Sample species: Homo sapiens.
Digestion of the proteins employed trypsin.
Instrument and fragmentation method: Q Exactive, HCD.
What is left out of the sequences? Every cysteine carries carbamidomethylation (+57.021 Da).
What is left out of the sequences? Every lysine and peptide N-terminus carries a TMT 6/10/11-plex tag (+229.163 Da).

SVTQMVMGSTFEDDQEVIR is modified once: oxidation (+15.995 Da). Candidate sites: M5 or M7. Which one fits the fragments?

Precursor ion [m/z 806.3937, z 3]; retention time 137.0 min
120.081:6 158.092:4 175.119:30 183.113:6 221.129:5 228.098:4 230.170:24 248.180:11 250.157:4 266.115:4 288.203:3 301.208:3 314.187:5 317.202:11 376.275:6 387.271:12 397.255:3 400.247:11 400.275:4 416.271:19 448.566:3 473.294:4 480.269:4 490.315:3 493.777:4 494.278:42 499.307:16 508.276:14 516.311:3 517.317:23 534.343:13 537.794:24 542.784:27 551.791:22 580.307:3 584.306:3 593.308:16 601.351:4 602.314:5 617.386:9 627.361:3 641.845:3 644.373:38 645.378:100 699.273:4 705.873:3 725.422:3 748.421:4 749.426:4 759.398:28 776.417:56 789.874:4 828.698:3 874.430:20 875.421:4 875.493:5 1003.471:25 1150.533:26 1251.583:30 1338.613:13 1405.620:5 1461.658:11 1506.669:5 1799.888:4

The modification lies on M7, hence SVTQMVM[Oxidation]GSTFEDDQEVIR. When tested against b5 at 776.417 and b6 at 875.493, the placement at M7 holds and the placement at M5 does not.

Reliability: 0.90
Peak assignments: y1 (175.119), y2 (288.203), y3 (387.271), y4 (516.311), y5 (644.373), y6 (759.398), y7 (874.430), y8 (1003.471), y9 (1150.533), y10 (1251.583), y11 (1338.613), b1 (317.202), b2 (416.271), b3 (517.317), b4 (645.378), b5 (776.417), b6 (875.493), y1-NH3 (158.092), b3-H2O (499.307), b4-H2O (627.361), a4 (617.386), a5 (748.421), Imm-F (120.081), whole tag (230.170)